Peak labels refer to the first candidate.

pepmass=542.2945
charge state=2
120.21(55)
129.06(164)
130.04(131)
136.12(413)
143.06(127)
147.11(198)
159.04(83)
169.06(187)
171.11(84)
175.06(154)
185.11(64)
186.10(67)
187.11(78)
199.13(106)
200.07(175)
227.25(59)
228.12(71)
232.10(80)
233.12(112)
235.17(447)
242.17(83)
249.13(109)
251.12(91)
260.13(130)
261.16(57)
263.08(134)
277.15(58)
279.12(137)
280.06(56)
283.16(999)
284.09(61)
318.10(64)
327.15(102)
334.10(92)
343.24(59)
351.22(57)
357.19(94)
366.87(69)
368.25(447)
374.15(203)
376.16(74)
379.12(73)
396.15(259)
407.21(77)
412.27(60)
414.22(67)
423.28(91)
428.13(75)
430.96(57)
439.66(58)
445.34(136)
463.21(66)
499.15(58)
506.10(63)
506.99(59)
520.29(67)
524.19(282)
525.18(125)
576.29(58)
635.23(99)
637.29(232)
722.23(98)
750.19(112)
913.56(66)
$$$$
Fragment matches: 175.06 -> y1 +R | 232.10 -> y2 +G | 524.19 -> y4 +YE | 637.29 -> y5 +L | 750.19 -> y6 +L | 913.56 -> y7 +Y | 171.11 -> b2 +GI | 334.10 -> b3 +Y | 343.24 -> y3-H2O | 506.10 -> y4-H2O | 143.06 -> a2 | 136.12 -> imm(Y) | 525.18 -> y4 M+1
Call: GIYLLYEGR
Match probability: 0.75
Not ruled out: something else - 0.25
Precursor neutral mass: 1082.574 Da

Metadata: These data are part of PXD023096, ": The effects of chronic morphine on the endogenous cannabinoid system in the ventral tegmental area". The biological source of the sample is Rattus norvegicus. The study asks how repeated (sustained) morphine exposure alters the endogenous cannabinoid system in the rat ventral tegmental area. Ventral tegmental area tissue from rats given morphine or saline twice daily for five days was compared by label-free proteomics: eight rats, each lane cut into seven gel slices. Mass spectrometer: Orbitrap Fusion Lumos. The fragment scans are low resolution (about ±0.5 m/z).